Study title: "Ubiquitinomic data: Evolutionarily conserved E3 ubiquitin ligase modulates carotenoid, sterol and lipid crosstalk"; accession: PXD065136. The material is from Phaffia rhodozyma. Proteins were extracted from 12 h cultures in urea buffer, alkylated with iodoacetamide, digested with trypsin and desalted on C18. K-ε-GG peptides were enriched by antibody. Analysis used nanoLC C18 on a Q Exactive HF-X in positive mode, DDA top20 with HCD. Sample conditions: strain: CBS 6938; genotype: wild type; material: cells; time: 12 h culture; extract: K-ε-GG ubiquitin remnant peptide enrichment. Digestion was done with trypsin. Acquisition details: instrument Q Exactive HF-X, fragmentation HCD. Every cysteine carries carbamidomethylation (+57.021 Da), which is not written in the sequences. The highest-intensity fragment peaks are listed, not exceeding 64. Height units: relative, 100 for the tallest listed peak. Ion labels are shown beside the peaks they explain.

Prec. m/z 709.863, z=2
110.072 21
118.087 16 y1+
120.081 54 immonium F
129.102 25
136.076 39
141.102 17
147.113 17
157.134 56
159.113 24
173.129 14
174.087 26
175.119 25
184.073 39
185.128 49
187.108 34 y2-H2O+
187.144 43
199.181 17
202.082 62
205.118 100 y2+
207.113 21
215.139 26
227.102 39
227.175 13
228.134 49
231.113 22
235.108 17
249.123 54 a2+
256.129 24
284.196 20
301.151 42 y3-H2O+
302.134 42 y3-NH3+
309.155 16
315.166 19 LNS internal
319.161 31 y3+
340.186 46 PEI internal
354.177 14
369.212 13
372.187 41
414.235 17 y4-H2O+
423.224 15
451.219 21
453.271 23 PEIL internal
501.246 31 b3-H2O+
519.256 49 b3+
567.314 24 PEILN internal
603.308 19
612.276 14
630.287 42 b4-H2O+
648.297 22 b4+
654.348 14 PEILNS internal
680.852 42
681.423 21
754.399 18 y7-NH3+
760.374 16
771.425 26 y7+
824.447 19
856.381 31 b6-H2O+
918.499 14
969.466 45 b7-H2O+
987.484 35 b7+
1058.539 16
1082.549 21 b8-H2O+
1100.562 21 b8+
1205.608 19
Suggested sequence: EFK[+114.0429]EPEILNSV - fairly confident, 90%; alternatively EK[+114.0429]FEPEILNSV - doubtful, 5%
Molecular formula: C63H99N15O22
Explained intensity: 46%
Bond coverage: 6 of 10
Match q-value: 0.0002
Source protein: Small ribosomal subunit protein eS1 (RPS1, A0A0F7SNW6)
Protein positions: 248-258
Precursor neutral mass: 1417.711 Da
Order not fixed by the main ion series: E1-K3, P5-I7